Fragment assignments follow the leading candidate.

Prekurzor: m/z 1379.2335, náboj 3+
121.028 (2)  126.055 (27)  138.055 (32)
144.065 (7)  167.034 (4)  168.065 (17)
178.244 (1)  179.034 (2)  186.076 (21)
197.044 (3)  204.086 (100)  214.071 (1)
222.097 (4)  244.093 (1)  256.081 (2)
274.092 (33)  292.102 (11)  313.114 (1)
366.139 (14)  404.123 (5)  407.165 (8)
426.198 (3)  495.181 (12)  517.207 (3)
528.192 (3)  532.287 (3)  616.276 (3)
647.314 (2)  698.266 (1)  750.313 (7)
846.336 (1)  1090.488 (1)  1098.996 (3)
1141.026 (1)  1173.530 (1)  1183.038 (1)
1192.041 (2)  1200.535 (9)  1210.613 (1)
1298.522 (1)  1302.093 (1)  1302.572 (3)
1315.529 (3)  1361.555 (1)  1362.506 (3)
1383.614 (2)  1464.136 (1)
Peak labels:
HexNAc	204.086
NeuAc-H2O	274.092
HexNAc fragment	138.055
HexNAc-H2O	186.076
HexNAc-2H2O	168.065
HexHexNAc	366.139
NeuAc	292.102
Y1 2+	1200.535
HexNAc fragment	144.065
b3	404.123
b4	517.207
y4	532.287
Hex2HexNAc	528.192
Y0 2+	1098.996
b5	616.276
y5	647.314
b7	846.336
b2	244.093
Y4 2+	1464.136
Peptide call: DQC(cam)IVDDITYNVNDTFHK with an N-glycan of about 1939 Da, composition not settled
Est. probability: 0.90

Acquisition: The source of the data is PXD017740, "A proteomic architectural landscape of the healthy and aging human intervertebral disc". The sample under study is from Homo sapiens. Sample conditions: material: intervertebral disc; extract: 4M guanidine hydrochloride extract, tryptic peptides; fraction: high pH reversed-phase fraction 2. The digesting enzyme was trypsin. Mass spectrometer Orbitrap Fusion Lumos, fragmentation HCD.